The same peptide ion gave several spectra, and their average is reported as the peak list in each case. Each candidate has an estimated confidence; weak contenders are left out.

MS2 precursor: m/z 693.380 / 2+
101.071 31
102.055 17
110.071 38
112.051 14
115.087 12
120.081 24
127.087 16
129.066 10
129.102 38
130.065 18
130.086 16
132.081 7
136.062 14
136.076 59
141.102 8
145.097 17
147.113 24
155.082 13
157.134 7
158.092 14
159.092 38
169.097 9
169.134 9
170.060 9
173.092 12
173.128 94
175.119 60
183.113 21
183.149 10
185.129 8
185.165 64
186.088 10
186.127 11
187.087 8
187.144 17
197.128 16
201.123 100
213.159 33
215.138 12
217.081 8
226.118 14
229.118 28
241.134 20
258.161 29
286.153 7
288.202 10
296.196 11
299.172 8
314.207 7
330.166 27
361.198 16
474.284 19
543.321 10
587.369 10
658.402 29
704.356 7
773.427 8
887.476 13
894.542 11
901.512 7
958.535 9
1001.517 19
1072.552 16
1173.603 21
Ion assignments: 175.119 -> y1; 361.198 -> y2; 474.284 -> y3; 587.369 -> y4; 658.402 -> y5; 773.427 -> y6; 887.476 -> y7; 1001.517 -> y8; 1072.552 -> y9; 1173.603 -> y10; 213.159 -> b2; 314.207 -> b3; 158.092 -> y1-NH3; 296.196 -> b3-H2O; 185.165 -> a2; 159.092 -> Imm-W
Ranked matches:
#1 VLTANNDAILWR	confident
PTMs: none
Molecular formula: C62H100N18O18
Explained intensity: 29%
Residues the ladder does not order: V1-L2

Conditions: The sample was taken from Escherichia coli. Fragmentation | HCD.